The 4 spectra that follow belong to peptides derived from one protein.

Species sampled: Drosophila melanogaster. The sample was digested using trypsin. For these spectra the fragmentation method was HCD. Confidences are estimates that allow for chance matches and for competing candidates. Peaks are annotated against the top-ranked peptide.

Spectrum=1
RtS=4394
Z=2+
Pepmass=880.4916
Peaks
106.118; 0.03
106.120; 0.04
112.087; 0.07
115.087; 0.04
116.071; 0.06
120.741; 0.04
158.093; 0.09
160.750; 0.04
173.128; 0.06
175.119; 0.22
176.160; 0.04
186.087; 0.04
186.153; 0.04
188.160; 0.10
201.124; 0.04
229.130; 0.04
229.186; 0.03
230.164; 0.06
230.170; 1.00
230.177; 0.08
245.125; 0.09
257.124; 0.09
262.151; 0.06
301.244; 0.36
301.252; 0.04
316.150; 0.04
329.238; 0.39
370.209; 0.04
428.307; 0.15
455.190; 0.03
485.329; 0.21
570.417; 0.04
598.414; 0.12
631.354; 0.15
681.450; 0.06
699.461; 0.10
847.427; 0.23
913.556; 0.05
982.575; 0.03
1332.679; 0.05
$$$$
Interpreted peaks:
175.119 y1 +R
262.151 y2 +S
631.354 y7
847.427 y9 +SE
1332.679 y14
329.238 b1 +(+229.16)-V
428.307 b2 +V
485.329 b3 +G
598.414 b4 +I
699.461 b5 +T
913.556 b7 +VD
158.093 y1-NH3
245.125 y2-NH3
681.450 b5-H2O
982.575 b8-H2O
301.244 a1
570.417 a4
173.128 int(TV-CO)
186.087 int(GAG)
201.124 int(TV)
257.124 int(GAGA)
316.150 int(TVD)
112.087 immonium R-NH3
230.170 intact tag
Best match: (+229.16)-VVGITVDSEGAGAISR
Match probability: 99%

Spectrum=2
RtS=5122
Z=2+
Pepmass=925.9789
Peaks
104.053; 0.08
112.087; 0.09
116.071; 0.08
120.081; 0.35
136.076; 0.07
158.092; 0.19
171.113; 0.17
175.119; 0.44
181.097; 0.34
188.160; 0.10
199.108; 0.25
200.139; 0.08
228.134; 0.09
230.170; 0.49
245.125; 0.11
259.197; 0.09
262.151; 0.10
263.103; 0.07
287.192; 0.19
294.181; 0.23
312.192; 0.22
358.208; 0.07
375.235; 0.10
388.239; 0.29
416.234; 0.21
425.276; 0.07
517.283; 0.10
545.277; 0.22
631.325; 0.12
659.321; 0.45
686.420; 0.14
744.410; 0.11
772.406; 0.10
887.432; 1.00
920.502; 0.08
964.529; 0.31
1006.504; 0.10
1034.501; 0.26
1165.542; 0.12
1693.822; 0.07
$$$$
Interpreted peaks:
175.119 y1 +R
262.151 y2 +S
375.235 y3 +L
686.420 y6 +PTI
964.529 y8 +FM
287.192 b1 +(+229.16)-G
416.234 b2 +E
545.277 b3 +E
659.321 b4 +N
772.406 b5 +I
887.432 b6 +D
1034.501 b7 +F
1165.542 b8 +M
158.092 y1-NH3
245.125 y2-NH3
358.208 y3-NH3
259.197 a1
388.239 a2
517.283 a3
631.325 a4
744.410 a5
1006.504 a7
171.113 int(PT-CO)
181.097 int(PT-H2O)
199.108 int(PT)
200.139 int(NI-CO)
228.134 int(NI)
263.103 int(DF)
294.181 int(PTI-H2O)
312.192 int(PTI)
425.276 int(PTIL)
104.053 immonium M
112.087 immonium R-NH3
120.081 immonium F
230.170 intact tag
Best match: (+229.16)-GEENIDFMPTILSR
Match probability: 99%

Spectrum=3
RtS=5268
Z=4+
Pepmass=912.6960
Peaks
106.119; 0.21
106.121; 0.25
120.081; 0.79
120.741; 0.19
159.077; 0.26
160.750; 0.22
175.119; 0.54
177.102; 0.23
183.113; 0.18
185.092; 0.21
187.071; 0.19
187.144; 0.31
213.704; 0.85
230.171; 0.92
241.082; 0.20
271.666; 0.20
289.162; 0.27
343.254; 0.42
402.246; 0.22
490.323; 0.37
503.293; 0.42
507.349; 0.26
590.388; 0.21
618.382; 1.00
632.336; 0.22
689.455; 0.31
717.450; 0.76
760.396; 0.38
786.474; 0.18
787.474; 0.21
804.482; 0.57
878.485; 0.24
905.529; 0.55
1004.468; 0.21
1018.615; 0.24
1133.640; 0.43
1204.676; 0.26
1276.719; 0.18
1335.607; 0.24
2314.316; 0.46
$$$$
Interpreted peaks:
175.119 y1 +R
289.162 y2 +N
402.246 y3 +L
503.293 y4 +T
632.336 y5 +E
760.396 y6 +Q
1004.468 y8 +ED
1335.607 y11 +TTE
343.254 b1 +(+229.16)-L
490.323 b2 +F
618.382 b3 +Q
717.450 b4 +V
804.482 b5 +S
905.529 b6 +T
1018.615 b7 +L
1133.640 b8 +D
1204.676 b9 +A
786.474 b5-H2O
590.388 a3
689.455 a4
159.077 int(TG)
187.071 int(DA)
120.081 immonium F
230.171 intact tag
Best match: (+229.16)-LFQVSTLDAAM(+15.99)TGSLAGAEGFTTEEDQETLNR
Match probability: 99%

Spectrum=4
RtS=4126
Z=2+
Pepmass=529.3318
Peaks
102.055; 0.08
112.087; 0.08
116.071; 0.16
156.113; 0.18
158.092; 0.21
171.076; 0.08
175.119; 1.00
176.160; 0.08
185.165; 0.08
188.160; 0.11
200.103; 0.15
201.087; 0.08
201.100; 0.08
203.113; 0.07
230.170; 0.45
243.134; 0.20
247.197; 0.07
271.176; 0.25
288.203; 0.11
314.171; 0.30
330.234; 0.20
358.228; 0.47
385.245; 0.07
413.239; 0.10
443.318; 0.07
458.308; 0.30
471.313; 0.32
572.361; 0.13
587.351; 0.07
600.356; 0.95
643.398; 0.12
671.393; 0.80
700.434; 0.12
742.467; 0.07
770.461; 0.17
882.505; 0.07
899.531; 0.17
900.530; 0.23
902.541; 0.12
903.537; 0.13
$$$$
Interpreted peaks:
175.119 y1 +R
288.203 y2 +I
458.308 y4 +AV
587.351 y5 +E
700.434 y6 +L
358.228 b1 +(+229.16)-Q
471.313 b2 +L
600.356 b3 +E
671.393 b4 +A
770.461 b5 +V
158.092 y1-NH3
271.176 y2-NH3
330.234 a1
443.318 a2
572.361 a3
643.398 a4
742.467 a5
201.087 int(EA)
243.134 int(LE)
314.171 int(LEA)
413.239 int(LEAV)
102.055 immonium E
112.087 immonium R-NH3
230.170 intact tag
Best match: (+229.16)-QLEAVIR
Match probability: 99%

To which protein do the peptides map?
DNA replication licensing factor Mcm5 (Mcm5, Q9VGW6).

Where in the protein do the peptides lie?
VVGITVDSEGAGAISR (292-307), GEENIDFMPTILSR (497-510), QLEAVIR (611-617), LFQVSTLDAAMTGSLAGAEGFTTEEDQETLNR (642-673).

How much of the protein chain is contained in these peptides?
69 of 733 amino acid residues (9%).